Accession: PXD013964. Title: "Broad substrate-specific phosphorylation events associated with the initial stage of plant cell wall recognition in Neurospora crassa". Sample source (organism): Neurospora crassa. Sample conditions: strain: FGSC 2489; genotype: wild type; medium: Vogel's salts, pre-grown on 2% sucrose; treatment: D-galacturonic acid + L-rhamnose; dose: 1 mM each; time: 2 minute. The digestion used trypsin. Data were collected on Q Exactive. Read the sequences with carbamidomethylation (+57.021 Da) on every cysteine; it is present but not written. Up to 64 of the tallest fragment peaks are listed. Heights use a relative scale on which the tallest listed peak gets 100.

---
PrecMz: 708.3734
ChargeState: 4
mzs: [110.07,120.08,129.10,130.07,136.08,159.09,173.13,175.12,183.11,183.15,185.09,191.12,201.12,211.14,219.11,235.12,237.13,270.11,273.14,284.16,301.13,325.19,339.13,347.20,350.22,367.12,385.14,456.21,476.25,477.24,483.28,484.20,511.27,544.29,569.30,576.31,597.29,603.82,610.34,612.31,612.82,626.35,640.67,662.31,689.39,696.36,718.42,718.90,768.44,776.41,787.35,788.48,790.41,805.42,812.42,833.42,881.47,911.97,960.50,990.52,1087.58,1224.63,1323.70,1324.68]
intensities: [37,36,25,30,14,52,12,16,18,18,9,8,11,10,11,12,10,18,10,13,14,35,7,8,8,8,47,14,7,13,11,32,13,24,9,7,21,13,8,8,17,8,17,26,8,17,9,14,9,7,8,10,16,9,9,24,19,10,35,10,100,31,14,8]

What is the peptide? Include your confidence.
  VTTPINWVPGDDVIVHPSIKGEEATR - 99%

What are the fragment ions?
110.07 [imm(H)]; 159.09 [imm(W)]; 173.13 [a2]; 175.12 [y1]; 183.11 [b2-H2O]; 183.15 [int. PI-CO]; 185.09 [int. PS]; 201.12 [b2]; 211.14 [int. PI]; 235.12 [int. HP]; 237.13 [int. VH]; 270.11 [int. PGD]; 273.14 [int. NW-CO]; 284.16 [b3-H2O]; 301.13 [int. NW]; 325.19 [int. PIN]; 347.20 [y3]; 350.22 [int. IVH]; 385.14 [int. PGDD]; 476.25 [y4]; 484.20 [int. PGDDV]; 511.27 [int. PINW]; 544.29 [y10++]; 597.29 [int. PGDDVI]; 603.82 [y11-H2O++]; 610.34 [int. PINWV]; 612.82 [y11++]; 626.35 [b6]; 640.67 [y18+++]; 662.31 [y6]; 718.90 [y13++]; 768.44 [y14++]; 790.41 [y7]; 812.42 [b7]; 911.97 [y17++]; 960.50 [y18++]; 990.52 [y9]; 1087.58 [y10]; 1224.63 [y11]; 1323.70 [y12]

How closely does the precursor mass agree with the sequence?
Against the calculated m/z of 708.3738, the error is -0.6 ppm.

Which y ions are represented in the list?
y1, y3, y4, y6, y7, y9, y10, y11, y12, y13, y14, y17 and y18.

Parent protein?
Mitochondrial peroxiredoxin PRX1 (rhd, Q7S4F4), residues 179 to 204.